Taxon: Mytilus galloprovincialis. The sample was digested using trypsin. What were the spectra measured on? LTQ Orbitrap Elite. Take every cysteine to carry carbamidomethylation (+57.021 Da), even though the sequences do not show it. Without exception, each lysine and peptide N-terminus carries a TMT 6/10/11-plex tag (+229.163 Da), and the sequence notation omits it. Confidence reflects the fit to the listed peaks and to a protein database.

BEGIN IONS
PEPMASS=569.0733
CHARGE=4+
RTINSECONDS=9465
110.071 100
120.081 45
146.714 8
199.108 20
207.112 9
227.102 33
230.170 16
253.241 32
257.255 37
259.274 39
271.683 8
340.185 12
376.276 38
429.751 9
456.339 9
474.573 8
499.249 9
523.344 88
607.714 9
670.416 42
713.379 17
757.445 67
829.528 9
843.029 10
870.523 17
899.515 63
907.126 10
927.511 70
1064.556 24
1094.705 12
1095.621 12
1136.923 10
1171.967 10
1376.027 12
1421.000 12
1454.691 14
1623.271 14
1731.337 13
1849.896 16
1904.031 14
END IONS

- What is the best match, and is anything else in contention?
  RDPDTIHLPELSFFK
Estimated confidence: 99%

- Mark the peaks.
  110.07 immonium H, 120.08 immonium F, 199.11 internal PE-CO, 227.10 internal PE, 230.17 intact tag, 340.19 internal LPE, 376.28 y1, 523.34 y2, 670.42 y3, 713.38 b4, 757.45 y4, 870.52 y5, 899.52 a6, 927.51 b6

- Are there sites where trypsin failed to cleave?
  Number missed: 1, directly after R1.

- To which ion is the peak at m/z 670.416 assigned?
  Peak at m/z 670.416, assigned y3: the last 3 residues (FFK), charge 1+.